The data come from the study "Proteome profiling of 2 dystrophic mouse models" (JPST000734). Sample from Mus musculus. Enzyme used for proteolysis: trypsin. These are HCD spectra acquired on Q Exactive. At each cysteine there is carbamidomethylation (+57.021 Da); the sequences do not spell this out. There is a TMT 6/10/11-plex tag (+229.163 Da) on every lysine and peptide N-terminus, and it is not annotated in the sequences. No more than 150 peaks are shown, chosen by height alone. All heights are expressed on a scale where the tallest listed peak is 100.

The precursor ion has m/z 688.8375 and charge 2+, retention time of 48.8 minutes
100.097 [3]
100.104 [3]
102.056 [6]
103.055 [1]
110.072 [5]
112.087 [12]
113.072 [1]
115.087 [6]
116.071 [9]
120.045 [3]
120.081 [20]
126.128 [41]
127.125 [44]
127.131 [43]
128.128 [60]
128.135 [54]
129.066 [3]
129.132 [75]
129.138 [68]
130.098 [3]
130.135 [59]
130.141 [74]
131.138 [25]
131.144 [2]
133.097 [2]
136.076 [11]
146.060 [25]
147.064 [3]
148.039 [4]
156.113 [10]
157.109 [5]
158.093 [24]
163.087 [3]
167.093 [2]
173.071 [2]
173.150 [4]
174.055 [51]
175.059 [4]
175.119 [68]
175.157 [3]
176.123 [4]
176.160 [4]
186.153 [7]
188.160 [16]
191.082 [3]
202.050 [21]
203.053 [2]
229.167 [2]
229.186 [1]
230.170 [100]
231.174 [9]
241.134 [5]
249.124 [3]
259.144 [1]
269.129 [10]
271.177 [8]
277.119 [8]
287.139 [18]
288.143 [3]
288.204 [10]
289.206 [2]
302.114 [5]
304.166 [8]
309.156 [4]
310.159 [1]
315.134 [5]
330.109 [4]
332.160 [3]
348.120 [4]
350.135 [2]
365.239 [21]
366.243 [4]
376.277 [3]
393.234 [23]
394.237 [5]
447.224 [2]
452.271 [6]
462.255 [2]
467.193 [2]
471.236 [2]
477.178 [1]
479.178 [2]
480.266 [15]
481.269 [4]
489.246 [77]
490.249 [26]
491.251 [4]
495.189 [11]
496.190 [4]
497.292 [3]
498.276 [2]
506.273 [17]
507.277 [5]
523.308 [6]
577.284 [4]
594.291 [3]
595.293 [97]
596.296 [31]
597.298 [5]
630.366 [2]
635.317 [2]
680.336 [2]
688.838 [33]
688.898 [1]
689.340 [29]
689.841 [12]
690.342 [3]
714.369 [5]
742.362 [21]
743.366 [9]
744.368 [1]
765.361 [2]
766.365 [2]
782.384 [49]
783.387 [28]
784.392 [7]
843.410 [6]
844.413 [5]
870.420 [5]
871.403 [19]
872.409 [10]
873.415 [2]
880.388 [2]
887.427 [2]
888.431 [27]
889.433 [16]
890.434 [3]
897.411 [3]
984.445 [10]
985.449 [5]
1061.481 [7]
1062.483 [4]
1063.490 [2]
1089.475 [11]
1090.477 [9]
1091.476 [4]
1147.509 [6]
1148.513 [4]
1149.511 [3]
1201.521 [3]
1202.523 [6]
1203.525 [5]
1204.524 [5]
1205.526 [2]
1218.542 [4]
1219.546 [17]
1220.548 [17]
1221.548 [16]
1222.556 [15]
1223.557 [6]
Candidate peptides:
  YSDFEW(+31.99)LR [strong, 90%]
Modifications: dioxidation on W6 | Precursor error: -0.5 ppm | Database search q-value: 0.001 | Protein: Sorting nexin-3 (Snx3, O70492) | Protein's organism: Mus musculus | Neutral mass: 1375.660 Da | Residues whose order the peaks leave open: none
Ions assigned: 102.056 (Imm-E), 112.087 (Imm-R-NH3), 120.081 (Imm-F), 126.128 (tag reporter), 127.125 (tag reporter), 127.131 (tag reporter), 128.128 (tag reporter), 128.135 (tag reporter), 129.132 (tag reporter), 129.138 (tag reporter), 130.135 (tag reporter), 130.141 (tag reporter), 131.138 (tag reporter), 131.144 (tag reporter), 136.076 (Imm-Y), 157.109 (y1-H2O), 158.093 (y1-NH3), 175.119 (y1), 176.123 (y1+i), 230.170 (cleaved tag), 231.174 (cleaved tag+i), 249.124 (internal-FE-CO), 271.177 (y2-NH3), 277.119 (internal-FE), 288.204 (y2), 289.206 (y2+i), 304.166 (internal-W(+31.99)L-CO), 309.156 (y4-H2O(2+)), 330.109 (internal-EW(+31.99)-H2O), 332.160 (internal-W(+31.99)L), 348.120 (internal-EW(+31.99)), 350.135 (internal-SDF), 365.239 (a1), 366.243 (a1+i), 393.234 (b1), 394.237 (b1+i), 452.271 (a2), 462.255 (b2-H2O), 477.178 (internal-FEW(+31.99)-H2O), 479.178 (internal-SDFE), 480.266 (b2), 481.269 (b2+i), 489.246 (y3-NH3), 490.249 (y3-NH3+i), 491.251 (y3-NH3+2i), 495.189 (internal-FEW(+31.99)), 496.190 (internal-FEW(+31.99)+i), 506.273 (y3), 507.277 (y3+i), 577.284 (b3-H2O), 595.293 (b3), 596.296 (b3+i), 597.298 (b3+2i), 635.317 (y4), 688.838 (precursor(2+)), 689.340 (precursor(2+)+i), 689.841 (precursor(2+)+2i), 690.342 (precursor(2+)+3i), 714.369 (a4), 742.362 (b4), 743.366 (b4+i), 744.368 (b4+2i), 765.361 (y5-NH3), 782.384 (y5), 783.387 (y5+i), 784.392 (y5+2i), 843.410 (a5), 844.413 (a5+i), 871.403 (b5), 872.409 (b5+i), 873.415 (b5+2i), 880.388 (y6-NH3), 897.411 (y6), 984.445 (y7), 985.449 (y7+i), 1061.481 (a6), 1062.483 (a6+i), 1063.490 (a6+2i), 1089.475 (b6), 1090.477 (b6+i), 1091.476 (b6+2i)